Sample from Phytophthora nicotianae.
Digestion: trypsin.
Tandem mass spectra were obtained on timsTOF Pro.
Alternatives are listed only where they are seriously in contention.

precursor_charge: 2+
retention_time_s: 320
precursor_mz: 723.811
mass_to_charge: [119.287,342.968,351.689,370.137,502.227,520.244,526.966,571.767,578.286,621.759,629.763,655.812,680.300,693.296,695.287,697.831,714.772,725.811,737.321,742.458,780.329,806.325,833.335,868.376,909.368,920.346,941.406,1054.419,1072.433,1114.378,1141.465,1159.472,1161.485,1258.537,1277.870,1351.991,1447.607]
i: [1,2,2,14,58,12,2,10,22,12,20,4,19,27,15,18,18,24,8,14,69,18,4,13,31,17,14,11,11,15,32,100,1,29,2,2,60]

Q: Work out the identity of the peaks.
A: b5-H2O at 520.24; y11^2+ at 629.76; y12^2+ at 680.30; y6 at 693.30; y7 at 780.33; b8 at 868.38; y8 at 909.37; y9-H2O at 1054.42; y9 at 1072.43; y10-H2O at 1141.47; y10 at 1159.47; y11 at 1258.54

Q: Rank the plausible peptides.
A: STVSYESNANSC(cam)K (99%)

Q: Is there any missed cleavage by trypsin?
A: Zero.

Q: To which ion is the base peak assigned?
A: For m/z 1159.472, the assignment is y10: the last 10 residues (SYESNANSCK), charge 1+.